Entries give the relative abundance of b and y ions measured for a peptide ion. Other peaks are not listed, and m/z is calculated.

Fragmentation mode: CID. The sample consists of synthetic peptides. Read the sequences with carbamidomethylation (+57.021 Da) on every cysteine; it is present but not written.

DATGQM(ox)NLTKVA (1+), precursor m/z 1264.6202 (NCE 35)
531.350 Th / 10 <y5>
620.234 Th / 20 <b6>
645.393 Th / 40 <y6>
734.277 Th / 30 <b7>
792.428 Th / 30 <y7>
847.361 Th / 140 <b8>
920.487 Th / 20 <y8>
948.409 Th / 130 <b9>
977.508 Th / 60 <y9>
1076.504 Th / 140 <b10>
1078.556 Th / 70 <y10>
1149.593 Th / 410 <y11>
1175.573 Th / 1000 <b11>

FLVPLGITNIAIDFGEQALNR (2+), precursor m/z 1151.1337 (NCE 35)
402.246 Th / 20 <y3>
473.283 Th / 20 <y4>
601.342 Th / 30 <y5>
730.384 Th / 30 <y6>
740.471 Th / 30 <b7>
787.406 Th / 120 <y7>
841.518 Th / 20 <b8>
934.474 Th / 140 <y8>
955.561 Th / 10 <b9>
971.523 Th / 1000 <y18^2>
1021.057 Th / 160 <y19^2>
1049.501 Th / 270 <y9>
1068.645 Th / 100 <b10>
1139.682 Th / 30 <b11>
1162.585 Th / 100 <y10>
1233.622 Th / 270 <y11>
1252.766 Th / 80 <b12>
1346.706 Th / 50 <y12>
1367.793 Th / 30 <b13>
1460.749 Th / 70 <y13>
1514.862 Th / 30 <b14>
1561.797 Th / 110 <y14>
1674.881 Th / 10 <y15>
1731.902 Th / 40 <y16>
1942.039 Th / 20 <y18>

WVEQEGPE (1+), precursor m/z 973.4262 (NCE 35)
286.155 Th / 30 <b2>
302.135 Th / 40 <y3>
415.198 Th / 90 <b3>
431.177 Th / 120 <y4>
543.256 Th / 300 <b4>
559.236 Th / 260 <y5>
672.299 Th / 980 <b5>
688.278 Th / 330 <y6>
729.320 Th / 1000 <b6>
787.347 Th / 30 <y7>
826.373 Th / 360 <b7>